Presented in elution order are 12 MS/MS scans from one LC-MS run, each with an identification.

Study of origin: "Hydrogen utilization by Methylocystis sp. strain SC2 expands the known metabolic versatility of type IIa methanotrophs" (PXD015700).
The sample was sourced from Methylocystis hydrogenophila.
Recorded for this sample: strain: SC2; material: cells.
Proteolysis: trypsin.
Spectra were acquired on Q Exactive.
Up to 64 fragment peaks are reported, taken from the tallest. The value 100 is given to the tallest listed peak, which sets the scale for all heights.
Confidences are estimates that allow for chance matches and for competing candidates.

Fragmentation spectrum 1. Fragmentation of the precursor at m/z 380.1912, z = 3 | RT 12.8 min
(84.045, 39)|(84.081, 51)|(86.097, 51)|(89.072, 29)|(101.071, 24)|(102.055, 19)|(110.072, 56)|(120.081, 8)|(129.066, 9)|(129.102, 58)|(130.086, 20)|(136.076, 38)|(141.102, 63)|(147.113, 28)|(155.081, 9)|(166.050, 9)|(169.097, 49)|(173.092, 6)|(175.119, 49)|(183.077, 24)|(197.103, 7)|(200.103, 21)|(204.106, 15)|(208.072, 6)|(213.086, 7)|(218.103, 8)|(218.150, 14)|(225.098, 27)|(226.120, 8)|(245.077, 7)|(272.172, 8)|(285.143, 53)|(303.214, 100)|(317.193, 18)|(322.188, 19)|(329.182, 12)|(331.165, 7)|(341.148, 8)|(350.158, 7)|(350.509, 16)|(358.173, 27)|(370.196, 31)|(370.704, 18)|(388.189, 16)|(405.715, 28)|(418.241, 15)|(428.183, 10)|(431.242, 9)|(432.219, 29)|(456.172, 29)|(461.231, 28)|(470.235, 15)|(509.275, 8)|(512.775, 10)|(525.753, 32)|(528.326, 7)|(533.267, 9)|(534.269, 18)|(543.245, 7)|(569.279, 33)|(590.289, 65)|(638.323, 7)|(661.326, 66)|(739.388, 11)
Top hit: AQEAGVHEAAR, probability 99%
Elemental formula: C46H75N17O17; Calculated monoisotopic mass: 1137.5527 Da; Protein: Cobalamin biosynthesis protein CbiG (EHO51_03260, A0A3G8M403); Residues: 53-63; Measured neutral mass: 1137.552 Da
What each peak is: 84.05 (Imm-E-H2O), 101.07 (Imm-Q), 102.06 (Imm-E), 110.07 (Imm-H), 175.12 (y1), 183.08 (b2-NH3), 200.10 (b2), 317.19 (y3), 370.20 (y7 2+), 405.72 (y8 2+), 461.23 (y9-H2O 2+), 470.24 (y9 2+), 525.75 (y10-NH3 2+), 534.27 (y10 2+), 739.39 (y7)

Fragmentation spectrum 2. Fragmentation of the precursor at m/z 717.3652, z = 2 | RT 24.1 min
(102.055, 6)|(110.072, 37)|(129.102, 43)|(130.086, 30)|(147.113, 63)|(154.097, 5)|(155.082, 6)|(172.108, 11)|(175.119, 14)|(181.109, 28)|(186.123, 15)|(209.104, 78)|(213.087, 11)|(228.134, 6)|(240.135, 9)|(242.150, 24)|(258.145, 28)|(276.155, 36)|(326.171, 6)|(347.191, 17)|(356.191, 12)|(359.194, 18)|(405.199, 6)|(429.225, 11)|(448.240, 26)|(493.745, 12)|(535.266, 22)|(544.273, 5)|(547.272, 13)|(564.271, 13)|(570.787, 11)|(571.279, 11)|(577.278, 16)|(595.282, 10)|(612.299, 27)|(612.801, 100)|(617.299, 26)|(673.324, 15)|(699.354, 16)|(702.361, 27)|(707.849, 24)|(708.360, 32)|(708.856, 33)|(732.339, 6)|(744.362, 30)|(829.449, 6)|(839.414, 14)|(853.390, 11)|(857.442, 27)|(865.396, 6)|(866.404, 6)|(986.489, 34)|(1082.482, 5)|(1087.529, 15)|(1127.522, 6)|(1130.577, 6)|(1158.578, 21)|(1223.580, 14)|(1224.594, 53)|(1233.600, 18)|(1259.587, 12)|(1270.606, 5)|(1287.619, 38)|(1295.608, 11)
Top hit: RGATSAEAIETAEK, probability 99%
Elemental formula: C58H100N18O24; Calculated monoisotopic mass: 1432.7158 Da; Protein: Leucine--tRNA ligase (leuS, A0A3G8M1A8); Residues: 291-304; Measured neutral mass: 1432.716 Da
What each peak is: 102.06 (Imm-E), 129.10 (y1-H2O), 130.09 (y1-NH3), 147.11 (y1), 258.15 (y2-H2O), 276.16 (y2), 347.19 (y3), 429.23 (b9 2+), 448.24 (y4), 493.75 (b10 2+), 535.27 (b11-H2O 2+), 544.27 (b6), 570.79 (b12-H2O 2+), 571.28 (b12-NH3 2+), 577.28 (y5), 673.32 (b7), 708.36 (precursor-H2O 2+), 708.86 (precursor-NH3 2+), 744.36 (b8), 829.45 (a9), 857.44 (b9), 986.49 (b10), 1087.53 (b11), 1130.58 (a12), 1158.58 (b12), 1259.59 (y13-H2O), 1270.61 (b13-NH3), 1287.62 (b13)

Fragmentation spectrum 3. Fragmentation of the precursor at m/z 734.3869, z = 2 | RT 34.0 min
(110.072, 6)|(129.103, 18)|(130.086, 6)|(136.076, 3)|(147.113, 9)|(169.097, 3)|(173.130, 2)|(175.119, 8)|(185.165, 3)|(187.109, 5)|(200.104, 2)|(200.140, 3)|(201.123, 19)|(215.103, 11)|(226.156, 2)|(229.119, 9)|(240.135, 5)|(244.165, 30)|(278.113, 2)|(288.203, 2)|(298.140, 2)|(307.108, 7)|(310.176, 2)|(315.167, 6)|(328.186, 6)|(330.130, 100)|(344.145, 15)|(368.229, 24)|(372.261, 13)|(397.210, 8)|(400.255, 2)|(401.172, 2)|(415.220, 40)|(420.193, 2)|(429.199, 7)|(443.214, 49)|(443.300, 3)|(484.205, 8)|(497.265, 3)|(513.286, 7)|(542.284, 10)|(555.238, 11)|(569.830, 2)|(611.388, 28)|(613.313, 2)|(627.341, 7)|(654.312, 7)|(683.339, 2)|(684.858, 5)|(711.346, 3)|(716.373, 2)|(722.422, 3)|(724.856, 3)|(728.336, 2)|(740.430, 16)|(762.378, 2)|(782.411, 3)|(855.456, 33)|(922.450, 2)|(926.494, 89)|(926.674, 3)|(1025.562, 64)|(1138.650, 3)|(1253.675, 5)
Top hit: VDDIVADEPAAKPK, probability 99%
Elemental formula: C64H106N16O23; Calculated monoisotopic mass: 1466.7617 Da; Protein: D-alanyl-D-alanine carboxypeptidase (EHO51_01420, A0A3G8M1F2); Residues: 428-441; Measured neutral mass: 1466.759 Da
What each peak is: 129.10 (y1-H2O), 130.09 (y1-NH3), 147.11 (y1), 169.10 (int. PA), 187.11 (a2), 200.14 (int. AK), 201.12 (int. DI-CO), 215.10 (b2), 226.16 (y2-H2O), 229.12 (int. DI), 240.14 (int. PAA), 244.17 (y2), 298.14 (int. EPA), 328.19 (int. DIV), 330.13 (b3), 344.15 (int. DDI), 368.23 (int. PAAK), 372.26 (y3), 415.22 (a4), 443.21 (b4), 443.30 (y4), 513.29 (y10 2+), 542.28 (b5), 569.83 (y11 2+), 611.39 (y6), 627.34 (y12 2+), 684.86 (y13 2+), 722.42 (y7-H2O), 740.43 (y7), 855.46 (y8), 926.49 (y9), 1025.56 (y10), 1138.65 (y11), 1253.68 (y12)

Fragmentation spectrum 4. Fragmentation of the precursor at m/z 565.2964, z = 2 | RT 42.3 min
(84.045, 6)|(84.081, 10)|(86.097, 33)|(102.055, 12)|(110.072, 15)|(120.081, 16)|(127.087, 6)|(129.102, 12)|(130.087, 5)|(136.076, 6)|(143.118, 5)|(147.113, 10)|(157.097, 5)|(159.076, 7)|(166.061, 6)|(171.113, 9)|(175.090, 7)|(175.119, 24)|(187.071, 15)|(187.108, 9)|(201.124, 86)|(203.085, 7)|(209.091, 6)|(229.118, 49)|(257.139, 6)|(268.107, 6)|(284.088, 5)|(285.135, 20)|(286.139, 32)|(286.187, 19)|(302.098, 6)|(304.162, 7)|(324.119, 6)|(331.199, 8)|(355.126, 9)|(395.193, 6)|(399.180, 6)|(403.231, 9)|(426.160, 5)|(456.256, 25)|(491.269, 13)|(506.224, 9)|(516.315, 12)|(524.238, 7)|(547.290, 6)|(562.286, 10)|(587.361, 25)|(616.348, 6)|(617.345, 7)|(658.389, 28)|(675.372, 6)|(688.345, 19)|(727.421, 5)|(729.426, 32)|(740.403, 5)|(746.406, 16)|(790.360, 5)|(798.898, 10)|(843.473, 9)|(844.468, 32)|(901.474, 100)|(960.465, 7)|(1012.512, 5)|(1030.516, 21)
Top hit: VEGDAAALVER, probability 99%
Elemental formula: C47H80N14O18; Calculated monoisotopic mass: 1128.5775 Da; Protein: Probable glycine dehydrogenase (decarboxylating) subunit 1 (gcvPA, A0ABX6EI87); Residues: 387-397; Measured neutral mass: 1128.578 Da
What each peak is: 84.05 (Imm-E-H2O), 86.10 (Imm-L/I), 102.06 (Imm-E), 159.08 (int. EG-CO), 175.12 (y1), 187.07 (int. EG), 201.12 (a2), 229.12 (b2), 284.09 (int. EGD-H2O), 286.14 (b3), 302.10 (int. EGD), 304.16 (y2), 403.23 (y3), 516.32 (y4), 658.39 (y6), 729.43 (y7), 901.47 (y9), 1012.51 (y10-H2O), 1030.52 (y10)

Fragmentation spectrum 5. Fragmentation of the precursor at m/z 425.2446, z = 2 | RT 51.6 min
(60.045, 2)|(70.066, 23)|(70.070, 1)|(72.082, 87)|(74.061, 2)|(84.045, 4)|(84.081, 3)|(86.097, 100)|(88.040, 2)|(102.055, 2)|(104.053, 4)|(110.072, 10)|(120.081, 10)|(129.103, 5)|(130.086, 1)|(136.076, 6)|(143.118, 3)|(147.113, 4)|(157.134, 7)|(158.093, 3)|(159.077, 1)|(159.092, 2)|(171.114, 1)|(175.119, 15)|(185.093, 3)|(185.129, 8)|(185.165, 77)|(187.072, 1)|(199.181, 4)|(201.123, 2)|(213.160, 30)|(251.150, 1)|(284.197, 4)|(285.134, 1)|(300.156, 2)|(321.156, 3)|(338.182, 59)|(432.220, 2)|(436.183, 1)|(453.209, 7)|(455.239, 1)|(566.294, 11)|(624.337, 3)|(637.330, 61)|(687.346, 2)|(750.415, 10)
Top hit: VLALDYR, probability 99%
Elemental formula: C39H64N10O11; Calculated monoisotopic mass: 848.4756 Da; Measured neutral mass: 848.475 Da
What each peak is: 72.08 (Imm-V), 86.10 (Imm-L/I), 88.04 (Imm-D), 136.08 (Imm-Y), 157.13 (int. LA-CO), 158.09 (y1-NH3), 175.12 (y1), 185.13 (int. LA), 185.17 (a2), 213.16 (b2), 284.20 (b3), 300.16 (int. ALD), 321.16 (y2-NH3), 338.18 (y2), 436.18 (y3-NH3), 453.21 (y3), 566.29 (y4), 637.33 (y5), 750.42 (y6)

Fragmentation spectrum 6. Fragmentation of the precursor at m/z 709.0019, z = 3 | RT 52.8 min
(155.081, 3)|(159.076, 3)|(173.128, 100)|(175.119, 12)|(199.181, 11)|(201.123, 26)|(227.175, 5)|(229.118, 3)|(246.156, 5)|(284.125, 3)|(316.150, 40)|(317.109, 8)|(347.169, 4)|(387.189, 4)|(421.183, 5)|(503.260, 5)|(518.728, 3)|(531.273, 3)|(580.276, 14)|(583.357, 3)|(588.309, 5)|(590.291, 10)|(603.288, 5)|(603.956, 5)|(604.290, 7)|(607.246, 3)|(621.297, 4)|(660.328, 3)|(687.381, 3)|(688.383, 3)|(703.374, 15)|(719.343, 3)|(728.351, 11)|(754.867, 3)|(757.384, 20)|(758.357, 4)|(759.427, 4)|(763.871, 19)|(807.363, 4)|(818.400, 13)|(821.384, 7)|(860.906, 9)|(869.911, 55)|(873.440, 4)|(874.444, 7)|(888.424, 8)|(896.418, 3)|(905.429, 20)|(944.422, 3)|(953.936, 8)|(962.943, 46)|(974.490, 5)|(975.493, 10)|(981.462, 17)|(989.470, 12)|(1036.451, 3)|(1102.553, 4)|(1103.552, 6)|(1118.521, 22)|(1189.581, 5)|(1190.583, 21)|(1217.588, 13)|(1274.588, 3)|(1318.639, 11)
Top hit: SIDAPDAHTVHYDLSGVGDR, probability 99%
Elemental formula: C90H137N27O33; Calculated monoisotopic mass: 2123.9872 Da; Protein: ABC transporter substrate-binding protein (F7D13_10320, A0ABX6ER32); Residues: 172-191; Measured neutral mass: 2123.984 Da
What each peak is: 173.13 (a2), 175.12 (y1), 201.12 (b2), 229.12 (int. ID), 284.13 (int. DAP), 316.15 (b3), 347.17 (y3), 387.19 (b4), 421.18 (int. PDAH), 503.26 (y5), 590.29 (y6), 603.96 (y17 3+), 604.29 (y17 3+ iso1), 621.30 (int. PDAHTV), 703.37 (y7), 719.34 (y13-H2O 2+), 728.35 (y13 2+), 754.87 (y14-H2O 2+), 763.87 (y14 2+), 807.36 (b8), 818.40 (y8), 821.38 (y15 2+), 860.91 (y16-H2O 2+), 869.91 (y16 2+), 896.42 (y17-H2O 2+), 905.43 (y17 2+), 953.94 (y18-H2O 2+), 962.94 (y18 2+), 981.46 (y9), 989.47 (b10-H2O), 1118.52 (y10), 1217.59 (y11), 1318.64 (y12)

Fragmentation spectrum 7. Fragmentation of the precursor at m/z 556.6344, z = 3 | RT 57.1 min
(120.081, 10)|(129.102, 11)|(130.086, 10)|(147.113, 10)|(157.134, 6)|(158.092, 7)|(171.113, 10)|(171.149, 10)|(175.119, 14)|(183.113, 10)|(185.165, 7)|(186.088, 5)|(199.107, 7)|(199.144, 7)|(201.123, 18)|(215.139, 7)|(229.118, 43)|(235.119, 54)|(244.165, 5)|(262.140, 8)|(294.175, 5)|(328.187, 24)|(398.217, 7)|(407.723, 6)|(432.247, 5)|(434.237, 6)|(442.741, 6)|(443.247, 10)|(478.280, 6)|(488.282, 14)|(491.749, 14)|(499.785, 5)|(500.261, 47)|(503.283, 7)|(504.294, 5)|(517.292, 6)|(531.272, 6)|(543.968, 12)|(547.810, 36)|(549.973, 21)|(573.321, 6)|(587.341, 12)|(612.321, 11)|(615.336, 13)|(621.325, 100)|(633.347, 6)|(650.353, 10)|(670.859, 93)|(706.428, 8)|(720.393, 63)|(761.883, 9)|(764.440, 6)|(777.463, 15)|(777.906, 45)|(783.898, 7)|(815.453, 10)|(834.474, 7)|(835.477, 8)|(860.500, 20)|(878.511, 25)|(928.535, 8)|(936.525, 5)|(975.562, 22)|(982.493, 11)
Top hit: LDVVEIPTNRPVC(cam)R, probability 99%
Elemental formula: C71H122N22O22S; Calculated monoisotopic mass: 1666.8825 Da; Protein: Protein translocase subunit SecA (secA, A0ABX6EM13); Residues: 394-407; Measured neutral mass: 1666.881 Da
What each peak is: 158.09 (y1-NH3), 171.11 (int. PT-CO), 171.15 (int. VV-CO), 175.12 (y1), 199.11 (int. PT), 199.14 (int. VV), 201.12 (a2), 229.12 (b2), 328.19 (b3), 491.75 (y8-NH3 2+), 500.26 (y8 2+), 531.27 (y4), 612.32 (y10-H2O 2+), 621.33 (y10 2+), 670.86 (y11 2+), 720.39 (y12 2+), 777.91 (y13 2+), 982.49 (y8-NH3)

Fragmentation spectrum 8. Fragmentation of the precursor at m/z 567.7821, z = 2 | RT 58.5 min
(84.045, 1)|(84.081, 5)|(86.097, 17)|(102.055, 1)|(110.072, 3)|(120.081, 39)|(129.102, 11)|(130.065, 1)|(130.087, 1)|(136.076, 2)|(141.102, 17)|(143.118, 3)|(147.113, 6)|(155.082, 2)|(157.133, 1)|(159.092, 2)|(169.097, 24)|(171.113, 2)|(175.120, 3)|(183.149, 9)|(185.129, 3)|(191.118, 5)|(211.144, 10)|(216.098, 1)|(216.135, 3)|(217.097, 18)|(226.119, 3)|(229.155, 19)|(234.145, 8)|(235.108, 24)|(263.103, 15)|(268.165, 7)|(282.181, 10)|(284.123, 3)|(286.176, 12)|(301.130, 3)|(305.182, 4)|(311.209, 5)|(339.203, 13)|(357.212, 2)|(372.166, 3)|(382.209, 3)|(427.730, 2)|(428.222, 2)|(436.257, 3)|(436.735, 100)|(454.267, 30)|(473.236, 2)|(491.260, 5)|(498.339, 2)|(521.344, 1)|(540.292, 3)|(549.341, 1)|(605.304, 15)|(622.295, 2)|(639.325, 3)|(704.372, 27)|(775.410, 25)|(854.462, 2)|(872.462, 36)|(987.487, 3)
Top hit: FDPAVNWASK, probability 99%
Elemental formula: C53H75N13O15; Calculated monoisotopic mass: 1133.5506 Da; Measured neutral mass: 1133.550 Da
What each peak is: 84.08 (Imm-K-NH3), 120.08 (Imm-F), 129.10 (y1-H2O), 130.09 (y1-NH3), 141.10 (int. PA-CO), 143.12 (int. AV-CO), 147.11 (y1), 159.09 (Imm-W), 169.10 (int. PA), 171.11 (int. AV), 216.14 (y2-H2O), 234.15 (y2), 235.11 (a2), 263.10 (b2), 268.17 (int. PAV), 284.12 (int. DPA), 301.13 (int. NW), 305.18 (y3), 372.17 (int. NWA), 382.21 (int. PAVN), 427.73 (y8-H2O 2+), 428.22 (y8-NH3 2+), 436.74 (y8 2+), 491.26 (y4), 605.30 (y5), 639.33 (int. PAVNWA), 704.37 (y6), 775.41 (y7), 872.46 (y8), 987.49 (y9)

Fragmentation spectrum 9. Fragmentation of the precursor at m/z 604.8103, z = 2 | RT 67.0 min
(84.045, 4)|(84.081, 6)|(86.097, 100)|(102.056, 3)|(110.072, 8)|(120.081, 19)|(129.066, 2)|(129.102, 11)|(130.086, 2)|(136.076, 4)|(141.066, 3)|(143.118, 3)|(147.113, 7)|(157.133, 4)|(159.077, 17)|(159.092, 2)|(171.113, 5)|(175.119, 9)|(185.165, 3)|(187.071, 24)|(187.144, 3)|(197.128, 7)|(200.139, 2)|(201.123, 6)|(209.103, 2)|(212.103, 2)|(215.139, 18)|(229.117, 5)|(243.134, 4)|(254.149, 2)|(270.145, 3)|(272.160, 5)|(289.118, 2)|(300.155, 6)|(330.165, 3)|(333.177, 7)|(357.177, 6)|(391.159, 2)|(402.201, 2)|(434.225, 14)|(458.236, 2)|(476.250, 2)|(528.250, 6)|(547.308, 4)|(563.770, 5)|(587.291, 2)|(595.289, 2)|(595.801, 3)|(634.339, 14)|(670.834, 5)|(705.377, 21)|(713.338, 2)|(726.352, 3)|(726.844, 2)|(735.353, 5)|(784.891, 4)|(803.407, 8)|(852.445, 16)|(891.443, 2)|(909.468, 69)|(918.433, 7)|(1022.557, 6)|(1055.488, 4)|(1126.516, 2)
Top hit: DAIGFASITGEK, probability 99%
Elemental formula: C53H85N13O19; Calculated monoisotopic mass: 1207.6085 Da; Measured neutral mass: 1207.606 Da
What each peak is: 84.05 (Imm-E-H2O), 84.08 (Imm-K-NH3), 86.10 (Imm-L/I), 102.06 (Imm-E), 120.08 (Imm-F), 129.10 (y1-H2O), 130.09 (y1-NH3), 143.12 (int. IG-CO), 147.11 (y1), 159.08 (a2), 171.11 (int. IG), 187.07 (b2), 187.14 (int. IT-CO), 197.13 (int. IT-H2O), 201.12 (int. SI), 215.14 (int. IT), 272.16 (a3), 300.16 (b3), 333.18 (y3), 357.18 (b4), 434.23 (y4), 547.31 (y5), 595.80 (precursor-H2O 2+), 634.34 (y6), 705.38 (y7), 852.45 (y8), 909.47 (y9), 1022.56 (y10)

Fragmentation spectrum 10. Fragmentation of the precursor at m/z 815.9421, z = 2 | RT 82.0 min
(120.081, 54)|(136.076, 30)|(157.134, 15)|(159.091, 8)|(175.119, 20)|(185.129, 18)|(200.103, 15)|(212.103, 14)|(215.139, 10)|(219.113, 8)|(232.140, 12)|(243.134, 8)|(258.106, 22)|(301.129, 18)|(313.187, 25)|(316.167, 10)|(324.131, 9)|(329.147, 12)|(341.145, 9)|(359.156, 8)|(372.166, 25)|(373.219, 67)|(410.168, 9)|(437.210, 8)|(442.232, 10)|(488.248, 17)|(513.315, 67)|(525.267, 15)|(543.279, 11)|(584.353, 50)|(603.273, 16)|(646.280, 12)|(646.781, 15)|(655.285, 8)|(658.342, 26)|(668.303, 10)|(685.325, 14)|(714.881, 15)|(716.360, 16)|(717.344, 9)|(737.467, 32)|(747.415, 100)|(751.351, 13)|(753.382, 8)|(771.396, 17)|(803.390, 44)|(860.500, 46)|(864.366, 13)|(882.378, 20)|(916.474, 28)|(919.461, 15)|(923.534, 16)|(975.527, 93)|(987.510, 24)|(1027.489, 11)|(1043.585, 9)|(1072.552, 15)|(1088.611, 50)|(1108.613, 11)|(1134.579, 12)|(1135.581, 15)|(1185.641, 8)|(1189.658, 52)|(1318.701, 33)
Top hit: IAQETLDIYAPLAGR, probability 99%
Elemental formula: C73H119N19O23; Calculated monoisotopic mass: 1629.8726 Da; Protein: GTP pyrophosphokinase rsh (EHO51_11535, A0A3G8M5R5); Residues: 158-172; Measured neutral mass: 1629.870 Da
What each peak is: 136.08 (Imm-Y), 157.13 (a2), 175.12 (y1), 185.13 (b2), 200.10 (int. AQ), 215.14 (int. TL), 232.14 (y2), 313.19 (b3), 329.15 (int. AQE), 341.15 (int. QET-H2O), 359.16 (int. QET), 442.23 (b4), 513.32 (y5), 525.27 (b5-H2O), 543.28 (b5), 584.35 (y6), 714.88 (y13-H2O 2+), 747.42 (y7), 753.38 (b7-H2O), 771.40 (b7), 860.50 (y8), 975.53 (y9), 1088.61 (y10), 1189.66 (y11), 1318.70 (y12)
Probably mixed in: M(ox)YVHTSFPNNTFALDLSDPTR/3 at m/z 814.72, with 373.22 (y3), 488.25 (y4), 803.39 (y7), 882.38 (b7), 916.47 (y8), 987.51 (y9), 1134.58 (y10)

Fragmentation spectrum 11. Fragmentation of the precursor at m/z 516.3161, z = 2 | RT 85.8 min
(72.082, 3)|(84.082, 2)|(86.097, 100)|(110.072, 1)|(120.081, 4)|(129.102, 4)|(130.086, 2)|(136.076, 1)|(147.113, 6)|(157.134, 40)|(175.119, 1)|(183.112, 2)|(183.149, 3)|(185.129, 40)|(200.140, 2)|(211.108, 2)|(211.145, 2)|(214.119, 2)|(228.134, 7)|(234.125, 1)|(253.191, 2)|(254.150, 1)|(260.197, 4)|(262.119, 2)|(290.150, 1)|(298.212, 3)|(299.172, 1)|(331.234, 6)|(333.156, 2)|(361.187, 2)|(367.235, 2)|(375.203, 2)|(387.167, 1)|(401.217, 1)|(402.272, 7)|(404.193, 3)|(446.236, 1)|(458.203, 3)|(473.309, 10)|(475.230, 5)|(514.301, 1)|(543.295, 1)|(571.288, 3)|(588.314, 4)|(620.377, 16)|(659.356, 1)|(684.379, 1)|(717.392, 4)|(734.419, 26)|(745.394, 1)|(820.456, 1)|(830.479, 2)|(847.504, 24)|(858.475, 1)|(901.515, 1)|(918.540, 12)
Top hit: LALNFAAALK, probability 99%
Elemental formula: C49H82N12O12; Calculated monoisotopic mass: 1030.6175 Da; Measured neutral mass: 1030.618 Da
What each peak is: 84.08 (Imm-K-NH3), 86.10 (Imm-L/I), 120.08 (Imm-F), 129.10 (y1-H2O), 130.09 (y1-NH3), 147.11 (y1), 157.13 (a2), 185.13 (b2), 200.14 (int. LN-CO), 214.12 (int. AAA), 228.13 (int. LN), 234.13 (int. NF-CO), 260.20 (y2), 262.12 (int. NF), 290.15 (int. FAA), 298.21 (b3), 299.17 (int. ALN), 331.23 (y3), 333.16 (int. NFA), 361.19 (int. FAAA), 375.20 (int. LNF), 402.27 (y4), 404.19 (int. NFAA), 473.31 (y5), 620.38 (y6), 717.39 (y7-NH3), 734.42 (y7), 830.48 (y8-NH3), 847.50 (y8), 901.52 (y9-NH3), 918.54 (y9)

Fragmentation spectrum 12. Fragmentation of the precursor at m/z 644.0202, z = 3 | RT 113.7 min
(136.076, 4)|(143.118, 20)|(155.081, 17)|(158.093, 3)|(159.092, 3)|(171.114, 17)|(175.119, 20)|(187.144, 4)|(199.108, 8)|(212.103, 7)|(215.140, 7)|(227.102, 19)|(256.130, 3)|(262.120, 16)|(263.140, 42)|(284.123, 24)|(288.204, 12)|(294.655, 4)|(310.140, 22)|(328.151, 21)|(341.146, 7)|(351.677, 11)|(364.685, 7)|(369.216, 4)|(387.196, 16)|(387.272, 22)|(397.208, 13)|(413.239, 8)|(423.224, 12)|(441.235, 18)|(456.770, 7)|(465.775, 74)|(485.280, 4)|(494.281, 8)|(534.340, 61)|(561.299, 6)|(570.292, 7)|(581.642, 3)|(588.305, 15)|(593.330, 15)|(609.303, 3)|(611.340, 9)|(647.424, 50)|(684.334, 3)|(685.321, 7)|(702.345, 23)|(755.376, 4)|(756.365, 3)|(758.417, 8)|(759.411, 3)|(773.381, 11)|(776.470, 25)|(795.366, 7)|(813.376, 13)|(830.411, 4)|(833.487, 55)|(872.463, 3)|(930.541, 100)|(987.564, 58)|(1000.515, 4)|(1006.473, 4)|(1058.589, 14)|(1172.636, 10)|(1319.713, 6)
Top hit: VAPETIFNAGPGELFVLR, probability 99%
Elemental formula: C90H140N22O25; Calculated monoisotopic mass: 1929.0360 Da; Protein: Carbonic anhydrase (EHO51_14670, A0A3G8M8P6); Residues: 58-75; Measured neutral mass: 1929.039 Da
What each peak is: 143.12 (a2), 155.08 (int. GP), 158.09 (y1-NH3), 171.11 (b2), 175.12 (y1), 187.14 (int. TI-CO), 199.11 (int. PE-CO), 212.10 (int. GPG), 215.14 (int. TI), 227.10 (int. PE), 262.12 (int. FN), 284.12 (int. PGE), 288.20 (y2), 310.14 (int. PET-H2O), 328.15 (int. PET), 341.15 (int. GPGE), 369.22 (a4), 387.27 (y3), 397.21 (b4), 441.24 (int. PETI), 456.77 (y8-H2O 2+), 465.78 (y8 2+), 485.28 (y9-H2O 2+), 494.28 (y9 2+), 534.34 (y4), 588.31 (int. PETIF), 593.33 (b6-H2O), 611.34 (b6), 647.42 (y5), 702.35 (int. PETIFN), 776.47 (y6), 833.49 (y7), 930.54 (y8), 987.56 (y9), 1000.52 (b10), 1172.64 (y11), 1319.71 (y12)